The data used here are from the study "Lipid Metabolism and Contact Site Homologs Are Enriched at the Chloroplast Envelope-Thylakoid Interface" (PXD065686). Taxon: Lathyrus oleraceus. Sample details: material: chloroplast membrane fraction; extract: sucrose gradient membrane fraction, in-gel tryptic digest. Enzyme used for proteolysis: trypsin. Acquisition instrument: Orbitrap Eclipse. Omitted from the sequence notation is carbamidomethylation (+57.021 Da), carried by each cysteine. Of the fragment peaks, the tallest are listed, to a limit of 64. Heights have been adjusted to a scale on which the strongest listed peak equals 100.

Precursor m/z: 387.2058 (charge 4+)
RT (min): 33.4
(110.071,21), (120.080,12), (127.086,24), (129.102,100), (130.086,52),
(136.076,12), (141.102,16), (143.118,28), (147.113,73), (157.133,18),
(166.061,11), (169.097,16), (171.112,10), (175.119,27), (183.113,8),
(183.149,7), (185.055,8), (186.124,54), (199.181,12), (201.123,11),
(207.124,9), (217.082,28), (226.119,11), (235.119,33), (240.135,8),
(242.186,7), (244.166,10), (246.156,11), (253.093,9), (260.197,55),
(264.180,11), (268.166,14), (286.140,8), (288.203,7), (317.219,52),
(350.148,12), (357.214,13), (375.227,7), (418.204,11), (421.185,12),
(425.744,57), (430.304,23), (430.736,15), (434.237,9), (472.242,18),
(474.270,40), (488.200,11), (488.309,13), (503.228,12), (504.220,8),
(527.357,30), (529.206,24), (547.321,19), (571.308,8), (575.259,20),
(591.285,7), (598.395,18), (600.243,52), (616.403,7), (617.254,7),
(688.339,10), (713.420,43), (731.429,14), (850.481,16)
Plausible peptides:
  VKEDDEVDKLDIK (prob. 99%)
Chemical formula: C66H112N16O26
Calculated monoisotopic mass: 1544.7934 Da
Explained intensity: 33%
Bonds covered: 8 of 12
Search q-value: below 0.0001
Protein match: CCHC-type domain-containing protein (KIW84_043917, A0A9D5APQ1)
Protein positions: 166-178
Neutral mass: 1544.794 Da
Ions assigned: 147.11 (y1 +K), 260.20 (y2 +I), 375.23 (y3 +D), 488.31 (y4 +L), 616.40 (y5 +K), 731.43 (y6 +D), 357.21 (b3 +VKE), 472.24 (b4 +D), 129.10 (y1-H2O), 130.09 (y1-NH3), 242.19 (y2-H2O), 598.40 (y5-H2O), 713.42 (y6-H2O), 350.15 (b6-NH3 2+), 488.20 (internal KEDD)
Likely also present: NVPHDAPLGLK/3 at m/z 387.55, with 317.22 (y3), 430.30 (y4), 527.36 (y5), 850.48 (y8)